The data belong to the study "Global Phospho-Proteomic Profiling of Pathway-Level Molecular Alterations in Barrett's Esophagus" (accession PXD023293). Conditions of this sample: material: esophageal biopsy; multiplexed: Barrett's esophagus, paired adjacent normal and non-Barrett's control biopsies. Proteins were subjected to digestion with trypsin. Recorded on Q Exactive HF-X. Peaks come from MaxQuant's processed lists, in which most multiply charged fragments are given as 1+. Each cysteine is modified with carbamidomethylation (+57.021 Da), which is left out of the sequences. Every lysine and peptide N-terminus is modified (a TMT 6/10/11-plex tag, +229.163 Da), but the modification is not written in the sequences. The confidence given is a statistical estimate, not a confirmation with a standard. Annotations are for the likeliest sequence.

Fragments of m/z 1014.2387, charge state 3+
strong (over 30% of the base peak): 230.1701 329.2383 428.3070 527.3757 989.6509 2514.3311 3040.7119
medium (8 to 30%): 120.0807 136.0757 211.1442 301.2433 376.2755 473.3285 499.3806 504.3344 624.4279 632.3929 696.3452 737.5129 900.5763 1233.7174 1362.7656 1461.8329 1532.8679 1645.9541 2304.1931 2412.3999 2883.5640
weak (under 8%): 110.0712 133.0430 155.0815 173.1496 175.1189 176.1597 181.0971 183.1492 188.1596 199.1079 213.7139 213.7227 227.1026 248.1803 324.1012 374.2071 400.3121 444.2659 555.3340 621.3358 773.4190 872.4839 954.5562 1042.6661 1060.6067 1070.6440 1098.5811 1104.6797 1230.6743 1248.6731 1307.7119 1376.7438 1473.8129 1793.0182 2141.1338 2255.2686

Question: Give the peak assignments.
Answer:
  120.0807 imm(F)
  133.0430 imm(C(cam))
  136.0757 imm(Y)
  183.1492 PI-CO internal
  211.1442 PI internal
  230.1701 whole tag
  301.2433 a1
  324.1012 YC internal
  329.2383 b1
  374.2071 PIY internal
  376.2755 y1
  400.3121 a2
  428.3070 b2
  499.3806 a3
  504.3344 y2
  527.3757 b3
  624.4279 b4
  632.3929 y3
  737.5129 b5
  900.5763 b6
  989.6509 y4
  1060.6067 b7
  1104.6797 y5
  1230.6743 b9-H2O
  1233.7174 y6
  1362.7656 y7
  1461.8329 y8
  1532.8679 y9
  1645.9541 y10
  1793.0182 y11
  2141.1338 y14
  2304.1931 y15
  2514.3311 y17
  3040.7119 precursor

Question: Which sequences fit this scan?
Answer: VVVPIYCTSFLAVEEDKQQK (99%)

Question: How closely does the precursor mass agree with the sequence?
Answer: m/z calculated: 1014.2381. Resulting error: +0.6 ppm.

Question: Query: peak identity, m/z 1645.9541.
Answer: Assignment for m/z 1645.9541: y10, i.e. the last 10 residues (LAVEEDKQQK), charge 1+.

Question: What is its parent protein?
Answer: Calcium homeostasis endoplasmic reticulum protein (CHERP, Q8IWX8), residues 240 to 259.

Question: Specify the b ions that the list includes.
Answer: b1, b2, b3, b4, b5, b6 and b7.